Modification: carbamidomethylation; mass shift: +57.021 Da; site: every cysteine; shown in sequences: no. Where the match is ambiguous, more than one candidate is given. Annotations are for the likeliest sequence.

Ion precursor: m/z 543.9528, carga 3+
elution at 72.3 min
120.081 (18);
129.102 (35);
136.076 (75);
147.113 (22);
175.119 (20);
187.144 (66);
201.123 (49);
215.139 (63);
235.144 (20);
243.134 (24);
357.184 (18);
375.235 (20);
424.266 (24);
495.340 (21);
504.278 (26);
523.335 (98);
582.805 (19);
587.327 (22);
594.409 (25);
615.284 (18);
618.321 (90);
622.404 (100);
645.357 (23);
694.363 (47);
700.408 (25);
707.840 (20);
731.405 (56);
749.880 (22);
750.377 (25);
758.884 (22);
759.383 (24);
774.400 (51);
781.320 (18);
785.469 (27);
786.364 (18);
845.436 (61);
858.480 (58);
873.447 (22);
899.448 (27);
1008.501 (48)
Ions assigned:
m/z 175.119: y1 +R
m/z 375.235: y3 +IS
m/z 504.278: y4 +E
m/z 618.321: y5 +N
m/z 731.405: y6 +L
m/z 694.363: y12²⁺
m/z 758.884: y13²⁺ +E
m/z 243.134: b2 +LE
m/z 786.364: b7
m/z 899.448: b8 +L
m/z 749.880: y13-H2O²⁺
m/z 750.377: y13-NH3²⁺
m/z 215.139: a2
m/z 759.383: y13²⁺+i
Leading candidate: LENKEN(+0.98)GLLNEISR (prob. 80%); alternatively LEN(+0.98)KENGLLNEISR (prob. 20%)
The doubt is over which residue is modified.

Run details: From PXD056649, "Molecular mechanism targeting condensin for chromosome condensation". Sample from Saccharomyces cerevisiae. Conditions of this sample: material: recombinant full-length Sgo1 with condensin holo-complex; treatment: BS3 crosslinking; extract: gel band, GluC then trypsin digest. Peptides were generated by digestion with trypsin. The data come from Orbitrap Fusion Lumos.